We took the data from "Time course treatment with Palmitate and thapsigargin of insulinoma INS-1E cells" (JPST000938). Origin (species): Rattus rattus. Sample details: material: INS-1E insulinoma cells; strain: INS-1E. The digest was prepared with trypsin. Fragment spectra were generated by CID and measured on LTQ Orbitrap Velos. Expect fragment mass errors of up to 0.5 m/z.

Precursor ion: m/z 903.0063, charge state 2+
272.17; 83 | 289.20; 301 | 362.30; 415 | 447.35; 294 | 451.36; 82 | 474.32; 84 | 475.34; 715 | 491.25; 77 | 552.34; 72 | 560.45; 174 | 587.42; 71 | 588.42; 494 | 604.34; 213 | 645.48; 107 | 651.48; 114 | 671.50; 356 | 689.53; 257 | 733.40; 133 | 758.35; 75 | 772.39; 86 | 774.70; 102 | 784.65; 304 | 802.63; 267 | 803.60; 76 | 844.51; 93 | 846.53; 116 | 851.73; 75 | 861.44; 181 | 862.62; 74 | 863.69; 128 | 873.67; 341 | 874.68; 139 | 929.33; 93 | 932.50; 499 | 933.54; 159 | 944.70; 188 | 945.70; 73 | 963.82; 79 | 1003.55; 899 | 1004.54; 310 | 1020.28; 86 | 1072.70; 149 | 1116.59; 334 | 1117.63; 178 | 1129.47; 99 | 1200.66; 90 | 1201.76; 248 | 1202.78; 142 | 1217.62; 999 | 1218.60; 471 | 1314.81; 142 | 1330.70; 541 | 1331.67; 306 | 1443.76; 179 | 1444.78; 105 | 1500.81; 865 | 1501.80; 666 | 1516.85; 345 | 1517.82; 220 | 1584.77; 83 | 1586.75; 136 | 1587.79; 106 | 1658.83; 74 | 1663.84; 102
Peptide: [+304.2054]-GLITIAAQELSDNR, 99%
PTMs: an iTRAQ 8-plex tag on the N-terminus; Matched intensity: 78%; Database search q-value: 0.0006
Marked peaks:
272.17; 83 "y2-NH3" | 289.20; 301 "y2" | 362.30; 415 "b1" | 447.35; 294 "a2" | 451.36; 82 "?" | 474.32; 84 "y4-NH3" | 475.34; 715 "b2" | 491.25; 77 "y4" | 552.34; 72 "?" | 560.45; 174 "a3" | 587.42; 71 "y5-NH3" | 588.42; 494 "b3" | 604.34; 213 "y5" | 645.48; 107 "?" | 651.48; 114 "?" | 671.50; 356 "b4-H2O" | 689.53; 257 "b4" | 733.40; 133 "y6" | 758.35; 75 "?" | 772.39; 86 "?" | 774.70; 102 "?" | 784.65; 304 "b5-H2O" | 802.63; 267 "b5" | 803.60; 76 "b5 isotope" | 844.51; 93 "y7-NH3" | 846.53; 116 "?" | 851.73; 75 "?" | 861.44; 181 "y7" | 862.62; 74 "y7 isotope" | 863.69; 128 "?" | 873.67; 341 "b6" | 874.68; 139 "b6 isotope" | 929.33; 93 "?" | 932.50; 499 "y8" | 933.54; 159 "y8 isotope" | 944.70; 188 "b7" | 945.70; 73 "b7 isotope" | 963.82; 79 "?" | 1003.55; 899 "y9" | 1004.54; 310 "y9 isotope" | 1020.28; 86 "?" | 1072.70; 149 "b8" | 1116.59; 334 "y10" | 1117.63; 178 "y10 isotope" | 1129.47; 99 "?" | 1200.66; 90 "y11-NH3" | 1201.76; 248 "b9" | 1202.78; 142 "b9 isotope" | 1217.62; 999 "y11" | 1218.60; 471 "y11 isotope" | 1314.81; 142 "b10" | 1330.70; 541 "y12" | 1331.67; 306 "y12 isotope" | 1443.76; 179 "y13" | 1444.78; 105 "y13 isotope" | 1500.81; 865 "?" | 1501.80; 666 "?" | 1516.85; 345 "b12" | 1517.82; 220 "b12 isotope" | 1584.77; 83 "?" | 1586.75; 136 "?" | 1587.79; 106 "?" | 1658.83; 74 "?" | 1663.84; 102 "?"